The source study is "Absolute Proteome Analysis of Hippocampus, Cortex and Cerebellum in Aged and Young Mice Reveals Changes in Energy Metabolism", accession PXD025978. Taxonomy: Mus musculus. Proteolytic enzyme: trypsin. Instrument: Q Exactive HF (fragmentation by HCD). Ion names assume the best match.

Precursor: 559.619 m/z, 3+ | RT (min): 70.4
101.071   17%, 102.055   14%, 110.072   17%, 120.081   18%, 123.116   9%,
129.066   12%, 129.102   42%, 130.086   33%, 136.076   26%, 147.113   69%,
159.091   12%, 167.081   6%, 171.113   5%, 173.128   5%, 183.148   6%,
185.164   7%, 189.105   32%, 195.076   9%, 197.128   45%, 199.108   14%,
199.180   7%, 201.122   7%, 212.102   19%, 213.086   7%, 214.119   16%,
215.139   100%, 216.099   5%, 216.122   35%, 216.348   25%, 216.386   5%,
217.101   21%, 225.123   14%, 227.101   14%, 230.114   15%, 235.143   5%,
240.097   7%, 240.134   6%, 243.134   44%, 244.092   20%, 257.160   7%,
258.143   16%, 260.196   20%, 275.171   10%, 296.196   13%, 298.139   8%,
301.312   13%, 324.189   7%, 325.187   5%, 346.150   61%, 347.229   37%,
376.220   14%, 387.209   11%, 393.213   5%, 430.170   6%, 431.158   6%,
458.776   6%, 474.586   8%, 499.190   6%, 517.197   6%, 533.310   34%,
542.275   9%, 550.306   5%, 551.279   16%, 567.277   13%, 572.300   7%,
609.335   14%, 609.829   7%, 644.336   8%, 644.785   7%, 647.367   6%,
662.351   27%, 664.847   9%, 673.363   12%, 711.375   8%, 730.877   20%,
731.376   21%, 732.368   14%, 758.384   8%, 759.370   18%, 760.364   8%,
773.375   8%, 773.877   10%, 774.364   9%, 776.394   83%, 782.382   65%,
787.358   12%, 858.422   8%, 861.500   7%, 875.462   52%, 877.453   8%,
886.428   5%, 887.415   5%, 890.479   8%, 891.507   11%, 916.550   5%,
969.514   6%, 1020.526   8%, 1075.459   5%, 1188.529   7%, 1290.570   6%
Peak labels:
y1 +K 147.113
y2 +Q 275.171
y3 +T 376.220
y6 +GTL 647.367
y6^2+ 324.189
y8 +RL 916.550
y8^2+ 458.776
y10^2+ +WD 609.335
y11^2+ +Q 673.363
y12^2+ +D 730.877
y13^2+ +C 782.382
b2 +IC 217.101
y1-18 129.102
y1-17 130.086
y2-18 257.160
y2-17 258.143
y11-17^2+ 664.847
y13-18^2+ 773.375
a2 189.105
internal DQW 430.170
imm(Q) 101.071
imm(W) 159.091
y12^2+ iso1 731.376
y13-18^2+ iso1 773.877
Peptide call: ICDQWDRLGTLTQK (99%)
Elemental formula: C72H117N21O23S | Theoretical neutral mass: 1675.8352 Da | Cleavages seen: 9 of 13 | Source protein: Alpha-actinin-2 (Actn2, Q9JI91) | Location: 486-499 | Organism: Mus musculus | Stretches of unproven order: W5-D6, R7-L8, G9-L11
Another precursor seems to contribute: ELVNEWSLK (2+, m/z 559.30): b2 243.134, y2 260.196, y3 347.229, y4 533.310, y5 662.351, y6 776.394, y7 875.462